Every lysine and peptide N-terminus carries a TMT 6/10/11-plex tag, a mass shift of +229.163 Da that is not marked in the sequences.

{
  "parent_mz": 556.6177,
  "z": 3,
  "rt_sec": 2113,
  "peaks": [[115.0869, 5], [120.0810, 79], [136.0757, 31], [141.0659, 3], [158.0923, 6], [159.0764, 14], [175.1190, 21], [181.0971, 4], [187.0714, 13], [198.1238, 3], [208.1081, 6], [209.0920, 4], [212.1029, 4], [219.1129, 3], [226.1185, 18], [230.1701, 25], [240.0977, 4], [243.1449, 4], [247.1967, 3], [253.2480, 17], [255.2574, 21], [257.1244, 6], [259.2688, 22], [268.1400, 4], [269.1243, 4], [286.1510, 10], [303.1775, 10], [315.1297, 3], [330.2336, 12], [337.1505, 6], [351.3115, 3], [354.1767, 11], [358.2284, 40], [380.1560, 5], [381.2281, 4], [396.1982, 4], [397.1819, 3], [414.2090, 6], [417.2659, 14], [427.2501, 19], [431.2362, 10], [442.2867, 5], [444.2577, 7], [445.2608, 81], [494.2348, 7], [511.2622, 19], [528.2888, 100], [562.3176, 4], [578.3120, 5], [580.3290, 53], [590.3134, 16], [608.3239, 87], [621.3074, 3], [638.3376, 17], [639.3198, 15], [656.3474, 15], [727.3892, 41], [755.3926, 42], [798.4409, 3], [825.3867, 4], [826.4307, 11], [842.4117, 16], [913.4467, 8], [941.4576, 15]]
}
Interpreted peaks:
ion	m/z
y(1)+ +R	175.1190
y(2)+ +Q	303.1775
y(3)+ +Q	431.2362
y(4)+ +P	528.2888
y(5)+ +Q	656.3474
y(6)+ +A	727.3892
y(7)+ +N[+0.9840]	842.4117
y(8)+ +A	913.4467
y(9)+++ +F	354.1767
b(1)+ +Q	358.2284
b(2)+ +S	445.2608
b(3)+ +Y	608.3239
b(4)+ +F	755.3926
b(5)+ +A	826.4307
b(6)+ +N[+0.9840]	941.4576
y(1)-NH3+	158.0923
y(2)-NH3+	286.1510
y(3)-NH3+	414.2090
y(4)-NH3+	511.2622
y(5)-NH3+	639.3198
y(7)-NH3+	825.3867
b(2)-H2O+	427.2501
b(3)-H2O+	590.3134
a(1)+	330.2336
a(2)+	417.2659
a(3)+	580.3290
int AN[+0.9840]-CO	159.0764
int AN[+0.9840]	187.0714
int QP-CO	198.1238
int FA	219.1129
int QP	226.1185
int QQ	257.1244
int N[+0.9840]AQ	315.1297
imm(F)	120.0810
imm(Y)	136.0757
intact tag	230.1701
Matches:
1. QSYFAN[+0.9840]AQPQQR | confident, 99%
Mods: deamidation on N6; Monoisotopic mass: 1666.8266 Da; Share of listed intensity explained: 83%; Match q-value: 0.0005; Order not fixed by the main ion series: none

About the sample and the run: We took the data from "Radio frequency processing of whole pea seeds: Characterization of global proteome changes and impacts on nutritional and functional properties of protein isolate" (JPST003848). The material is from Lathyrus oleraceus subsp. oleraceus. Recorded for this sample: material: seed protein isolate. Cleaved with trypsin. The mass spectrometer was Q Exactive.